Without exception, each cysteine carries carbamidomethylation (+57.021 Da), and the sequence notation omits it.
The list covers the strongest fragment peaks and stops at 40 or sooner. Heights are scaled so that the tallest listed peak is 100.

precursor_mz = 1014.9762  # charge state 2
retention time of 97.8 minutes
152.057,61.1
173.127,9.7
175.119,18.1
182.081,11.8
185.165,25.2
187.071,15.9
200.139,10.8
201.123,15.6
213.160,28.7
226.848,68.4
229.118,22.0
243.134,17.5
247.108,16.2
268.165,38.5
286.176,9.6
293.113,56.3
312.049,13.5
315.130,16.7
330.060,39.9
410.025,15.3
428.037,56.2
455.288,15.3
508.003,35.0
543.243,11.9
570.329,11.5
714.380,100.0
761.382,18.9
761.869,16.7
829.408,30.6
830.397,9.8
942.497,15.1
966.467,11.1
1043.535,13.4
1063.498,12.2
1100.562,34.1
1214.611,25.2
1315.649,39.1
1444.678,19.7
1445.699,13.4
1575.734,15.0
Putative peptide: ATIVNAGSSDFLEGEQVEY
Estimated probability: 0.90
Also possible: none
Mods: none
Molecular formula: C88H133N21O34
Precursor error: +2.7 ppm
Intensity explained: 25%
Organism: Escherichia coli
Precursor neutral mass: 2027.938 Da
Residues whose order the peaks leave open: A1-I3, V4-A6, G7-S8, S9-F11, L12-E18
Fragment annotation: 714.38 [b8]; 293.11 [y2-18]; 268.17 [b3-18]; 315.13 [internal GEQ]; 1063.50 [b11]; 182.08 [y1]; 570.33 [b6]; 286.18 [b3]

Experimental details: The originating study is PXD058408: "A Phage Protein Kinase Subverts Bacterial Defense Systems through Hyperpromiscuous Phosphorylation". Sample from Escherichia coli. Sample details: material: cells. enzyme=trypsin. Fragmented using HCD.